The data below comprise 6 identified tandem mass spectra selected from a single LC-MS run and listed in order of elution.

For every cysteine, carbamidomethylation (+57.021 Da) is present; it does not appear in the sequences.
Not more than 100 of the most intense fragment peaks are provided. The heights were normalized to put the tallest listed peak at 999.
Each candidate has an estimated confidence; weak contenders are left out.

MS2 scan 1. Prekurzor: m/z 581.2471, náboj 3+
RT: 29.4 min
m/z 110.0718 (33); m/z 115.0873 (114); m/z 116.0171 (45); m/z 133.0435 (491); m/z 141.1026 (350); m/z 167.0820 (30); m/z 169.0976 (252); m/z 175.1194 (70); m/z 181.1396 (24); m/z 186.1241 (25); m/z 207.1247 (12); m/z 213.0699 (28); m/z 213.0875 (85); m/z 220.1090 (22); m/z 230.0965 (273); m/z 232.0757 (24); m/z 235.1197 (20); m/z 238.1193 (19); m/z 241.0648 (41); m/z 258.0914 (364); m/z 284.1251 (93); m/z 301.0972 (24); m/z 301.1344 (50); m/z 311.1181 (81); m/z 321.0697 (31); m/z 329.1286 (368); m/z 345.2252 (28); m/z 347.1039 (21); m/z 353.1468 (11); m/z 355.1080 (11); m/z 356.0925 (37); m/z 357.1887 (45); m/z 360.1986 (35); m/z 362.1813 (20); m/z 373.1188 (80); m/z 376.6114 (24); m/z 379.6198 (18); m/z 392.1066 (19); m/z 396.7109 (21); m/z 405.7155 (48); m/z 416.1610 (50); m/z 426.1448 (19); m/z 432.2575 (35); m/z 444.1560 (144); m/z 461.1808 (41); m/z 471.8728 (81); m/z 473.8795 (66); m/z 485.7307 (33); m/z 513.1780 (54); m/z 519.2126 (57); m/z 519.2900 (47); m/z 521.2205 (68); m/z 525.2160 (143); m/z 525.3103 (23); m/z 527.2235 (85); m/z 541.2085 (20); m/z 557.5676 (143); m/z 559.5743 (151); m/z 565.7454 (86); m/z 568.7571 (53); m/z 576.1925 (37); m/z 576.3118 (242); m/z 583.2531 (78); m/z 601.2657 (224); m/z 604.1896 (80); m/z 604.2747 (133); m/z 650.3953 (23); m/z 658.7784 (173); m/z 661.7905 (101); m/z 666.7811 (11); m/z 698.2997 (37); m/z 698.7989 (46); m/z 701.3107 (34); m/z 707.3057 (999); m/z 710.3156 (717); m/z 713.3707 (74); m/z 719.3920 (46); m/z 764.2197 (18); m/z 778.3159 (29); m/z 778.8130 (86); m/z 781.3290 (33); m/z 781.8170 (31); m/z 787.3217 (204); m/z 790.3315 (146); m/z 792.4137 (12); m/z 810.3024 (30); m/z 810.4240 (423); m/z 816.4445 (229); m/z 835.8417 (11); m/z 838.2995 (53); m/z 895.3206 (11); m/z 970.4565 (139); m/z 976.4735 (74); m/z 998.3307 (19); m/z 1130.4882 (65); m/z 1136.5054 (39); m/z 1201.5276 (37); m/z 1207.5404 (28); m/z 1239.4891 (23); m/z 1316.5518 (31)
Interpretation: APCPDACCPHGSSGLR
Certainty: high
Next best: -
Precursor mass error: +3.7 ppm
Taxon: Homo sapiens
Fragment ions:
707.3057: y13++
133.0435: Imm-C(cam)
810.4240: y8
329.1286: b3
258.0914: int PC
141.1026: a2
230.0965: int PC-CO
169.0976: b2
576.3118: y6
601.2657: y11++
787.3217: y14++
658.7784: y12++
444.1560: int CPDA
557.5676: y15+++
525.2160: y14+++
970.4565: y9
284.1251: int PDA
565.7454: y10++
778.8130: y14-NH3++
213.0875: int PD
471.8728: y13+++
311.1181: b3-H2O
604.1896: int PDACC
373.1188: int CPD
713.3707: y7
175.1194: y1
1130.4882: y10
301.1344: a3
405.7155: y8++
519.2900: y5
698.7989: y13-NH3++
357.1887: y7++
698.2997: y13-H2O++
1201.5276: y11
432.2575: y4
485.7307: y9++
110.0718: Imm-H
1316.5518: y12
321.0697: int CC
778.3159: y14-H2O++
345.2252: y3
232.0757: int AC
347.1039: int DAC
396.7109: y8-H2O++
235.1197: int PH
541.2085: b5
392.1066: int ACC
792.4137: y8-H2O
207.1247: int PH-CO
835.8417: y15++

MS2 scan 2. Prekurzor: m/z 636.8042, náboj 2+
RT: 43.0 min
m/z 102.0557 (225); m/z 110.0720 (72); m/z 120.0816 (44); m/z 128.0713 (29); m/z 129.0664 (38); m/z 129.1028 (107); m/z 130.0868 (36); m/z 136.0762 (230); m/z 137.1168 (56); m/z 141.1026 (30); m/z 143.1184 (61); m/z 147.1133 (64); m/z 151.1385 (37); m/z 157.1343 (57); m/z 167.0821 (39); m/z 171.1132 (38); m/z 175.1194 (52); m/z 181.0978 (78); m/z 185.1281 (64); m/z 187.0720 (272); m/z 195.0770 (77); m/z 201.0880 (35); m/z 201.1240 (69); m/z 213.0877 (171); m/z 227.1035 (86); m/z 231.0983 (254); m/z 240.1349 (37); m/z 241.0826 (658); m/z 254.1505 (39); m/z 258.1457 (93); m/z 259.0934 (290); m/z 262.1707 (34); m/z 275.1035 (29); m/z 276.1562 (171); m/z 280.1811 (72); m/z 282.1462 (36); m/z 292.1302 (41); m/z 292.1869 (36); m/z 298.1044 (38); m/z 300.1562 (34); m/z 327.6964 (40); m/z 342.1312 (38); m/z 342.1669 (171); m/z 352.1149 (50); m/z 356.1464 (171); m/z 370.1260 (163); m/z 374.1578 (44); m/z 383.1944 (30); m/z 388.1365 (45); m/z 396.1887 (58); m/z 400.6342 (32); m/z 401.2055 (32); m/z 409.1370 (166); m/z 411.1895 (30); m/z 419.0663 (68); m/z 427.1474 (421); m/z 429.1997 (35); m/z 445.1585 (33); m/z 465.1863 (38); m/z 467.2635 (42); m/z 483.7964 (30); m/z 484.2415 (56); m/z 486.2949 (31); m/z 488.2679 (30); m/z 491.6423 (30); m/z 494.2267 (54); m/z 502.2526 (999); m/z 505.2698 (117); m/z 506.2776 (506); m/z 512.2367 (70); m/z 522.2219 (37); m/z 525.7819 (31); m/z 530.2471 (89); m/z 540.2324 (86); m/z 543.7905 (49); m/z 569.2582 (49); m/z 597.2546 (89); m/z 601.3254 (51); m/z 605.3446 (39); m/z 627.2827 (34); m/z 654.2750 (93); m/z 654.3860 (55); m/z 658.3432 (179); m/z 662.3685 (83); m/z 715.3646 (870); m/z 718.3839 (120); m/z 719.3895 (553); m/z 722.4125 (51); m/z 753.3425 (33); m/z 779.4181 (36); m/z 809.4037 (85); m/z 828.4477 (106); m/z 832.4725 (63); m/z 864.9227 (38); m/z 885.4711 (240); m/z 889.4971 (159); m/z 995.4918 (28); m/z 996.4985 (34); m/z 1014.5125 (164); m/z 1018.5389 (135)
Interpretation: EEEGLGGVPEQ[Deamidated]K
Certainty: high
Next best: -
Precursor mass error: +4.5 ppm
Taxon: Homo sapiens
Fragment ions:
502.2526: y4
715.3646: y7
241.0826: b2-H2O
427.1474: b4-H2O
259.0934: b2
187.0720: int EG
231.0983: a2
885.4711: y9
102.0557: a1
658.3432: y6
276.1562: y2
356.1464: int PEQ[Deamidated]
1014.5125: y10
370.1260: b3-H2O
129.1028: y1-H2O
828.4477: y8
258.1457: y2-H2O
654.2750: b7-H2O
597.2546: b6-H2O
227.1035: int PE
540.2324: b5-H2O
147.1133: y1
143.1184: int GL-CO
484.2415: y4-H2O
601.3254: y5
388.1365: b3
254.1505: int GVP
171.1132: int GL
130.0868: y1-NH3
282.1462: int EGL-H2O
429.1997: int EEGL
996.4985: y10-H2O
300.1562: int EGL
445.1585: b4
753.3425: b8-H2O
383.1944: int GVPE

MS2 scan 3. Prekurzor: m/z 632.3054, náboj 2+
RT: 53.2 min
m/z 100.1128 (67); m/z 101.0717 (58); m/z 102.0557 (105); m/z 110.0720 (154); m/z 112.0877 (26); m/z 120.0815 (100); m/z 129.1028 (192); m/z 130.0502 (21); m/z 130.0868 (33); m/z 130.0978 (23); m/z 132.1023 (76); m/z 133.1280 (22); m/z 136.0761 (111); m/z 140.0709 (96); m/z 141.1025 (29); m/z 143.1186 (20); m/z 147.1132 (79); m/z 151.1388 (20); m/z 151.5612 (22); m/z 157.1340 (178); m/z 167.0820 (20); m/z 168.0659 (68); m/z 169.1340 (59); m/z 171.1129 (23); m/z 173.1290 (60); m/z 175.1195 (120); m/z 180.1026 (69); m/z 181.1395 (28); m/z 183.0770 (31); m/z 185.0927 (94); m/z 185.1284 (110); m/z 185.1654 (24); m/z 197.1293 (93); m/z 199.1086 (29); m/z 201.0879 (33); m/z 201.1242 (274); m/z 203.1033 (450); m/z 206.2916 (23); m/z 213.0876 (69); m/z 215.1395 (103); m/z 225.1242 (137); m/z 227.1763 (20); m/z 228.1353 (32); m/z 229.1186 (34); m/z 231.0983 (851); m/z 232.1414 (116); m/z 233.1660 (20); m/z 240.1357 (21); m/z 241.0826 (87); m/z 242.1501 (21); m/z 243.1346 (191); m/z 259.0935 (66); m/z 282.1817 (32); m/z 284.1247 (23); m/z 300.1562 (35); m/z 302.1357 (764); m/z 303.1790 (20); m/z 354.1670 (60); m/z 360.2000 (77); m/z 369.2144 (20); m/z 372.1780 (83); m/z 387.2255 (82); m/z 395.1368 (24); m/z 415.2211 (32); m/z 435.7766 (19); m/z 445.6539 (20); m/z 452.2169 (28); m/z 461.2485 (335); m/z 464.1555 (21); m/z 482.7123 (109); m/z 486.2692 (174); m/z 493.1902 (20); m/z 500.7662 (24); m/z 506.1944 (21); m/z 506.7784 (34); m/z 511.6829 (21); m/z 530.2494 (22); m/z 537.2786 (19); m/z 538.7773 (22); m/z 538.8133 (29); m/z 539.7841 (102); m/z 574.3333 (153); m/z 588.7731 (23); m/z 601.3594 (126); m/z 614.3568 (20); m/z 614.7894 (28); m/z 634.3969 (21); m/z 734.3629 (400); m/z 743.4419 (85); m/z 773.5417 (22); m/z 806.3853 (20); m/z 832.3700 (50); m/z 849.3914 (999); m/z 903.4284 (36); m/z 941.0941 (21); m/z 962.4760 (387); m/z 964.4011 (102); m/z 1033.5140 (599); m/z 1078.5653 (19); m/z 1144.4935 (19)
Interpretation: TEAIDCITQGR
Certainty: high
Next best: -
Precursor mass error: +3.0 ppm
Taxon: Homo sapiens
Fragment ions:
849.3914: y7
231.0983: b2
302.1357: b3
1033.5140: y9
203.1033: a2
734.3629: y6
962.4760: y8
461.2485: y4
201.1242: int ID-CO
157.1340: int AI-CO
574.3333: y5
175.1195: y1
232.1414: y2
185.1284: int AI
102.0557: Imm-E
215.1395: int IT
197.1293: int IT-H2O
387.2255: a4
360.2000: y3
213.0876: b2-H2O
101.0717: Imm-Q
832.3700: y7-NH3
300.1562: int AID
229.1186: int ID
201.0879: int EA
415.2211: b4
183.0770: int EA-H2O
112.0877: Imm-R-NH3
284.1247: b3-H2O
530.2494: b5

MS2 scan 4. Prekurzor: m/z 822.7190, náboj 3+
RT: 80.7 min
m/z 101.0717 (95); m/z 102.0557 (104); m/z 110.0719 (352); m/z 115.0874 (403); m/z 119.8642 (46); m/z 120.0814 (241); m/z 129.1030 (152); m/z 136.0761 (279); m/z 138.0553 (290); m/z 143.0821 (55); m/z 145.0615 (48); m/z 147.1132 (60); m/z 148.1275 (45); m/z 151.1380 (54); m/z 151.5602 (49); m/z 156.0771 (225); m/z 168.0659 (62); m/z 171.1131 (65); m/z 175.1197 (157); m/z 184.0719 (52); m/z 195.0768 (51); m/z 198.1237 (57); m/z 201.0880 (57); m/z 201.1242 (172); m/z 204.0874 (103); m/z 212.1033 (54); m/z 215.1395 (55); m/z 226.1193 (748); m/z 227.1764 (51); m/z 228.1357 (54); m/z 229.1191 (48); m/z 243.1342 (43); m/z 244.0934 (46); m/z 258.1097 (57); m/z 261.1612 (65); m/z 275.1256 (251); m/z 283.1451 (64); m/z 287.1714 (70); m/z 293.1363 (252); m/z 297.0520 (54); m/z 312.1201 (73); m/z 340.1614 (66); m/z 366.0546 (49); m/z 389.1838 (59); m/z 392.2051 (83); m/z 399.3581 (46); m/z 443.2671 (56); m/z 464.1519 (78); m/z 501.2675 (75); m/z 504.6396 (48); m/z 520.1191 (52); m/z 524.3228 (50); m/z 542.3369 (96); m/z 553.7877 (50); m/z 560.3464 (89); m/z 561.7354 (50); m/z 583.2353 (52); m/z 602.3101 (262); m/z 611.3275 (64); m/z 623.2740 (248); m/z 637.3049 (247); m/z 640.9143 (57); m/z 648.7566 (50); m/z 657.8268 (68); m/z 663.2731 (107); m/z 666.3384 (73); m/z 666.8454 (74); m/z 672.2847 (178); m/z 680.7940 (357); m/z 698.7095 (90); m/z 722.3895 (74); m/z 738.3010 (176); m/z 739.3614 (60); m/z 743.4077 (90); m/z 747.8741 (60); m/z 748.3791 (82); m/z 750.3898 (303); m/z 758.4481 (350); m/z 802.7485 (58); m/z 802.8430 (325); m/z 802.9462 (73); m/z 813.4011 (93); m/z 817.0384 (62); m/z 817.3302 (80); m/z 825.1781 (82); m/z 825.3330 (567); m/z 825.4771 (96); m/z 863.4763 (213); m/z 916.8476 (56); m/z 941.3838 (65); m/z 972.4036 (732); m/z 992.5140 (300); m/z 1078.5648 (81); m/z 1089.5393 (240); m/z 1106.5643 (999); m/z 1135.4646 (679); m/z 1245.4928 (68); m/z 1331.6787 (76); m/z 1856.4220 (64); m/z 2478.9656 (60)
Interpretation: GSGLQGHIIENPQYFSDACVHH
Certainty: high
Next best: -
Precursor mass error: +6.9 ppm
Taxon: Homo sapiens
Fragment ions:
1106.5643: b11
226.1193: int PQ
972.4036: y8
1135.4646: y9
825.3330: y7
680.7940: y11++
110.0719: Imm-H
750.3898: b8
992.5140: b10
136.0761: Imm-Y
602.3101: b12++
293.1363: y2
275.1256: y2-H2O
623.2740: y5
637.3049: b7
120.0814: Imm-F
1089.5393: b11-NH3
156.0771: y1
863.4763: b9
672.2847: y11-NH3++
738.3010: y6
102.0557: Imm-E
101.0717: Imm-Q
392.2051: y3
748.3791: b14++ 13C
1078.5648: a11
1331.6787: b13
666.8454: b13++ 13C
666.3384: b13++
657.8268: b13-NH3++
340.1614: int NPQ
171.1131: int GL
817.0384: p-NH3+++
747.8741: b14++
739.3614: b14-NH3++
389.1838: int PQY
198.1237: int PQ-CO
215.1395: int IE-CO
212.1033: int NP
184.0719: b3-H2O
227.1764: int II
553.7877: b11++
145.0615: b2
244.0934: int EN
243.1342: int IE

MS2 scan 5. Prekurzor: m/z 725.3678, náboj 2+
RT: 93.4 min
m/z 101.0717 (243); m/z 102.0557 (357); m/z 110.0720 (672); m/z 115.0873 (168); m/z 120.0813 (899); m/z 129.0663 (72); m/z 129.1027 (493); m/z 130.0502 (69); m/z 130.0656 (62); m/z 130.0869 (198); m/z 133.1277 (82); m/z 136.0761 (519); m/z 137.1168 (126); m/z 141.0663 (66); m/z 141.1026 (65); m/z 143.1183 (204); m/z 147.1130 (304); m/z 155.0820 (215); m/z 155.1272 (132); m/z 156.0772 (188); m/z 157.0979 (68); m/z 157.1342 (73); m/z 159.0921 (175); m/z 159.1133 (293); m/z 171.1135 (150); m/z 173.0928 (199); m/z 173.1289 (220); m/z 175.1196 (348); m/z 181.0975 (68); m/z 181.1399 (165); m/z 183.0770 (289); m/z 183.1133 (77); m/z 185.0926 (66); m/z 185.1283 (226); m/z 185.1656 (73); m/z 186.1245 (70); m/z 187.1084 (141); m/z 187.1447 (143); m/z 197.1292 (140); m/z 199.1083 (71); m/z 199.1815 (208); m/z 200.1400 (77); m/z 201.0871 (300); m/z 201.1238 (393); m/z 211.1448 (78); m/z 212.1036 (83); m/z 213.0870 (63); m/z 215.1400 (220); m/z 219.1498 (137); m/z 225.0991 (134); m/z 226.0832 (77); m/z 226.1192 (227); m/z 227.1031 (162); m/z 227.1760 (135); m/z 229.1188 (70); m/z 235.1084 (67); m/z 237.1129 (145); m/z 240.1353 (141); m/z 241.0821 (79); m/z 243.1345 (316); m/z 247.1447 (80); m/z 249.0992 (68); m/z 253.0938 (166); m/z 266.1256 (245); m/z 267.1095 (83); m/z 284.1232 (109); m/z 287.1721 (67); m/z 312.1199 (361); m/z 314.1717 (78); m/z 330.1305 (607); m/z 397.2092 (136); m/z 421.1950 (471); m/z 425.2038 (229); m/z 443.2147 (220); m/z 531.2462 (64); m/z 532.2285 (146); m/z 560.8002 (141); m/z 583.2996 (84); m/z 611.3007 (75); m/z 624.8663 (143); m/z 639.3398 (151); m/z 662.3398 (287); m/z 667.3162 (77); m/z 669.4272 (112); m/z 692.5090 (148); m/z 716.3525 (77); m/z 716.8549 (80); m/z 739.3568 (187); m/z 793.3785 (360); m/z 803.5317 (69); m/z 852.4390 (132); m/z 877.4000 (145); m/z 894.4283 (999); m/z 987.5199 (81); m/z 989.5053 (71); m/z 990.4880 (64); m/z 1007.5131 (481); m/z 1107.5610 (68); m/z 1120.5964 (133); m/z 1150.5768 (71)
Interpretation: EAELLTMLQHQH
Certainty: high
Next best: -
Precursor mass error: +8.9 ppm
Taxon: Homo sapiens
Fragment ions:
894.4283: y7
110.0720: Imm-H
330.1305: b3
1007.5131: y8
421.1950: y3
312.1199: b3-H2O
793.3785: y6
102.0557: a1
201.0871: b2
183.0770: b2-H2O
662.3398: y5
266.1256: y2-H2O
101.0717: Imm-Q
425.2038: b4-H2O
443.2147: b4
173.0928: a2
156.0772: y1
639.3398: b6-H2O
532.2285: y4-NH3
877.4000: y7-NH3
560.8002: y9++
1120.5964: y9
267.1095: y2-NH3
716.8549: p-NH3++
314.1717: int AEL
716.3525: p-H2O++
989.5053: y8-H2O
531.2462: y4-H2O
990.4880: y8-NH3

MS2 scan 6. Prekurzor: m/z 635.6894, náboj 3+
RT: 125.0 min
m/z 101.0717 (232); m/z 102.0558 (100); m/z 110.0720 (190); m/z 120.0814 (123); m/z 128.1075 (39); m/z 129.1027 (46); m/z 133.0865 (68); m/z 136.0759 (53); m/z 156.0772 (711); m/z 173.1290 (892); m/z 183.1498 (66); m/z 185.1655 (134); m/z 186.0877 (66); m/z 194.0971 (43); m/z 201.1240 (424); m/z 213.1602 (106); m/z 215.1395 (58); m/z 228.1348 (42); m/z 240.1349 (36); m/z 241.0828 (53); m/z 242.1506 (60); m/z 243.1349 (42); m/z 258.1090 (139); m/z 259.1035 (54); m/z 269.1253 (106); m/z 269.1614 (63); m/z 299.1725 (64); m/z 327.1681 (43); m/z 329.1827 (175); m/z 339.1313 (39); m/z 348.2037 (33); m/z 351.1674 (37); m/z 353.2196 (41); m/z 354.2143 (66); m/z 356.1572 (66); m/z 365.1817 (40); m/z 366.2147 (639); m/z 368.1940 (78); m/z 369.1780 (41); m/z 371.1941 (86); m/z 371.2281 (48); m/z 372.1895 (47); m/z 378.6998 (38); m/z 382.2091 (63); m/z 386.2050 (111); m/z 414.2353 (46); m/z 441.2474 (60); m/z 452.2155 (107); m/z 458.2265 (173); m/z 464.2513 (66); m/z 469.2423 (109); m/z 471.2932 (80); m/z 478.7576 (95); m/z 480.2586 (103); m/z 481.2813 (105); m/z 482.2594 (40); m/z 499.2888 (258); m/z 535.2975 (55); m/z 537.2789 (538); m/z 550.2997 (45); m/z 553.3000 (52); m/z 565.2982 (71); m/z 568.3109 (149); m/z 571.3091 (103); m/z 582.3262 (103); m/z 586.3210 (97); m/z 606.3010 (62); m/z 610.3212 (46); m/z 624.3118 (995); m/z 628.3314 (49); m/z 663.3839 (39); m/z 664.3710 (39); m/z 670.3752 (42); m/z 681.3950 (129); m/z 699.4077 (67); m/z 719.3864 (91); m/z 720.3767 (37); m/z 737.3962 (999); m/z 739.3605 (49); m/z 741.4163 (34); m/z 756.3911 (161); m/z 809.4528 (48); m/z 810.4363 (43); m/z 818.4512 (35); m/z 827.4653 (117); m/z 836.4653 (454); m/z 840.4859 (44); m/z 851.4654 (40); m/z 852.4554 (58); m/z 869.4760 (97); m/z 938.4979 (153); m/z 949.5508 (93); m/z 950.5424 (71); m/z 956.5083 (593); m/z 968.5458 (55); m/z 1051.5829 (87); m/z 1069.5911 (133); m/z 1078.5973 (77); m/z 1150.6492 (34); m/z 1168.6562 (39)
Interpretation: TVQGLSLQELVLSGNPLH
Certainty: high
Next best: -
Precursor mass error: +5.1 ppm
Taxon: Homo sapiens
Fragment ions:
737.3962: y7
624.3118: y6
173.1290: a2
156.0772: y1
366.2147: y3
956.5083: b9
537.2789: y5
836.4653: y8
201.1240: b2
499.2888: b5
101.0717: Imm-Q
110.0720: Imm-H
329.1827: b3
458.2265: int SLQE
938.4979: b9-H2O
568.3109: b6-H2O
258.1090: int QE
185.1655: int LV-CO
1069.5911: b10
681.3950: b7-H2O
827.4653: b8
386.2050: b4
269.1253: int GNP
213.1602: int LV
481.2813: b5-H2O
480.2586: y4
102.0558: Imm-E
586.3210: b6
949.5508: y9
719.3864: y7-H2O
1051.5829: b10-H2O
371.1941: int LQE
471.2932: a5
368.1940: b4-H2O
1078.5973: y10
699.4077: b7
186.0877: int QG
356.1572: int SGNP
299.1725: int QGL
269.1614: y2
382.2091: int GNPL
606.3010: y6-H2O
242.1506: int LQ
215.1395: int EL-CO
259.1035: int SGN
371.2281: int GLSL
809.4528: b8-H2O
372.1895: int LSGN
810.4363: b8-NH3
243.1349: int EL
228.1348: int VQ
369.1780: b4-NH3
482.2594: b5-NH3
1168.6562: b11
720.3767: y7-NH3
818.4512: y8-H2O
1150.6492: b11-H2O
348.2037: y3-H2O

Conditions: Taxonomy: Homo sapiens. Recorded for this sample: strain: SH-SY5Y; material: cells; genotype: tetracycline-inducible TrkA expression, induced; treatment: NGF, unstimulated control (SILAC mix); method: Q Exactive, triple SILAC labelling; extract: TrkA interactome pull-down; silac time points: 0, 5, 10 min. Fragmentation was done with HCD.